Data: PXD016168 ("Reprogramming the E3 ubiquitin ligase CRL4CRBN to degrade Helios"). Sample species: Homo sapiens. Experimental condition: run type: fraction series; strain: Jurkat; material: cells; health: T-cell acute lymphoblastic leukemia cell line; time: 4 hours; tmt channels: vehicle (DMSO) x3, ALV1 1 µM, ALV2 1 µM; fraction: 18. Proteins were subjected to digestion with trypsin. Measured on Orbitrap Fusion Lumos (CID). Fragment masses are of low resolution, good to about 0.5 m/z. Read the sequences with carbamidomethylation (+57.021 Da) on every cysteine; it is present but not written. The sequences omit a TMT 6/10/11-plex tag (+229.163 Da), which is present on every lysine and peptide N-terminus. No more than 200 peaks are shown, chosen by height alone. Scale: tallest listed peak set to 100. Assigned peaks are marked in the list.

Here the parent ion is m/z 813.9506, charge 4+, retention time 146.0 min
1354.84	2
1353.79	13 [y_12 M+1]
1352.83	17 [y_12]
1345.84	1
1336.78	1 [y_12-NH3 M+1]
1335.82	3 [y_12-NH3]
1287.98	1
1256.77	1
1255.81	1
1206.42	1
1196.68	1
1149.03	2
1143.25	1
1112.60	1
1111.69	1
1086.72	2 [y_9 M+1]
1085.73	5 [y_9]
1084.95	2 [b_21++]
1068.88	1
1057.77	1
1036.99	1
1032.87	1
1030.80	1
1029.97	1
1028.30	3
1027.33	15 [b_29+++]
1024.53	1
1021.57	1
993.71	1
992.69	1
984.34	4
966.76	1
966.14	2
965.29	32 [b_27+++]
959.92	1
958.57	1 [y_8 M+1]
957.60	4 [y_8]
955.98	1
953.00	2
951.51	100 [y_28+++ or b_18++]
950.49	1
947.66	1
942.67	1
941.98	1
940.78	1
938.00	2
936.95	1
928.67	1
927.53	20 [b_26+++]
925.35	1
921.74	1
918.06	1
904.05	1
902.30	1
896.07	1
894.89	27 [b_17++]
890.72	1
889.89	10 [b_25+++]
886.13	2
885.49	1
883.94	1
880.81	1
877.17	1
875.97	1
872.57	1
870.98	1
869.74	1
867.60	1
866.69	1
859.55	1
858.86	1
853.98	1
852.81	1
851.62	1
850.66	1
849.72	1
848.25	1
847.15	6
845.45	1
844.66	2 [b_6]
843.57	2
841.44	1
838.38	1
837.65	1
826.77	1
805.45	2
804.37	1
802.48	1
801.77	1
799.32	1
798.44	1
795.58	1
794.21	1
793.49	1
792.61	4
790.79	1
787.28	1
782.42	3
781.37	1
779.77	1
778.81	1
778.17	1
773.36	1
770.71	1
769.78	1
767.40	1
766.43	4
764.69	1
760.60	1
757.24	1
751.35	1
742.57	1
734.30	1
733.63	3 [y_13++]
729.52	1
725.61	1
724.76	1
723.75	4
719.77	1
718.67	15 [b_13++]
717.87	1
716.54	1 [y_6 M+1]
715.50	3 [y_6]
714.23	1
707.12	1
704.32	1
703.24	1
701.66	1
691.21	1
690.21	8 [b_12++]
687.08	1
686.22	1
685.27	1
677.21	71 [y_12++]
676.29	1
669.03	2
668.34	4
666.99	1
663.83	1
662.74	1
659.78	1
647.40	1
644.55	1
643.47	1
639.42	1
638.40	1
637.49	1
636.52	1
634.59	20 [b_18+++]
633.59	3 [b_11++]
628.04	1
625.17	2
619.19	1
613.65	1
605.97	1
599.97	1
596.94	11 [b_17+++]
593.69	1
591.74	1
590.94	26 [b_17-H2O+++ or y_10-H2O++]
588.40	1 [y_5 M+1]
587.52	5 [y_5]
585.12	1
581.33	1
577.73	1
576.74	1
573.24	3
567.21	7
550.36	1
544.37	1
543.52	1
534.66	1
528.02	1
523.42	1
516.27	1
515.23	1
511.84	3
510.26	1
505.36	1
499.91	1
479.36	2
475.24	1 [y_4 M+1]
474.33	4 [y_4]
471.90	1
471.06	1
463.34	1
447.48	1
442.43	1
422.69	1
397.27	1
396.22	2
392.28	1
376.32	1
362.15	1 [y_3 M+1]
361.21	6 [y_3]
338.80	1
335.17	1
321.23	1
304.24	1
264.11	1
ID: ATHHPAPGPGLLGPPSAIPGLQNQQLLGER (high)
Elemental formula: C142[13C]4H235N42[15N]O41
Monoisotopic mass: 3251.7730 Da
Precursor error: +0.1 ppm
Matched intensity: 72%
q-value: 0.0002
From protein: Voltage-dependent L-type calcium channel subunit beta-3 (CACNB3, P54284)
Measured neutral mass: 3251.773 Da
Residues the ladder does not order: A1-A6, P7-L11, P14-A17, P19-L21, N23-Q24, G28-E29